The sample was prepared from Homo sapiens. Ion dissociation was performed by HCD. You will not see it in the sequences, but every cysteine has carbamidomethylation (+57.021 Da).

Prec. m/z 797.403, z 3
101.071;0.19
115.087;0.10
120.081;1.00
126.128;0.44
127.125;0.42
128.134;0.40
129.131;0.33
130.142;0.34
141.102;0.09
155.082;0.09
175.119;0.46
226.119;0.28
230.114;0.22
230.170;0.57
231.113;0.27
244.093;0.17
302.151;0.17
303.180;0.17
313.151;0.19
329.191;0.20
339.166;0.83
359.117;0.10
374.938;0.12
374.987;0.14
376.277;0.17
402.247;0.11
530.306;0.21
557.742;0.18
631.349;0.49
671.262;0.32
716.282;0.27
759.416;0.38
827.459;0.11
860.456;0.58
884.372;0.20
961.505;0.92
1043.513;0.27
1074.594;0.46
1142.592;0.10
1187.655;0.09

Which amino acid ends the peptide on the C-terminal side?
Arginine, i.e. R.

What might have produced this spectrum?
#1 [Carbamyl]-ANEDKDPAFTALLTTQTQVQR (confidence 0.98)

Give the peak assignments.
imm. Q 101.071, imm. F 120.081, y1 175.119, int. TQ 230.114, int. NE 244.093, y2 303.180, int. NED 359.117, y3 402.247, y4 530.306, b10-18(2+) 557.742, y5 631.349, b6 716.282, y6 759.416, y7 860.456, b8 884.372, y8 961.505, y9 1074.594, y10 1187.655